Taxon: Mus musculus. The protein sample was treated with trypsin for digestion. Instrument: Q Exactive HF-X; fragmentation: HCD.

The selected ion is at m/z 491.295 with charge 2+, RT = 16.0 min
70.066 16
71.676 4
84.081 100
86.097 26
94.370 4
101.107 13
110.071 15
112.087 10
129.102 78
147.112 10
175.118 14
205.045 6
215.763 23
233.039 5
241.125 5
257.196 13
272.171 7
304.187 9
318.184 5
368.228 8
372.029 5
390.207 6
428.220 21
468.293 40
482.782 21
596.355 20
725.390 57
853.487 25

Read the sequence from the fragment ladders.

The precursor ion at m/z 491.295 carries charge 2+, so its neutral mass is 980.575 Da.

y ions: C-terminus first, starting mass water plus a proton (19.018):
y1 175.118: +156.100 = R
y2 272.171: +97.053 = P
y4 468.293: +196.122 = a gap that fits P + V (order open)
y5 596.355: +128.062 = Q
y6 725.390: +129.035 = E
y7 853.487: +128.097 = K
MH+ minus the last y ion: 128.10 = K

From these steps alone: KKEQ<gap 196.122>PR.

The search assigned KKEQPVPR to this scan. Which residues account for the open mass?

Gap 196.122 -> PV (196.121)
Its calculated mass is 980.577 Da, and the precursor gives 980.575.

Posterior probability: 99%
Peak identities:
ion	m/z
P immonium	70.066
K-NH3 immonium	84.081
a1	101.107
R-NH3 immonium	112.087
y1	175.118
b2	257.196
y2	272.171
b3-H2O	368.228
y4	468.293
p-NH3²⁺	482.782
y5	596.355
y6	725.390
y7	853.487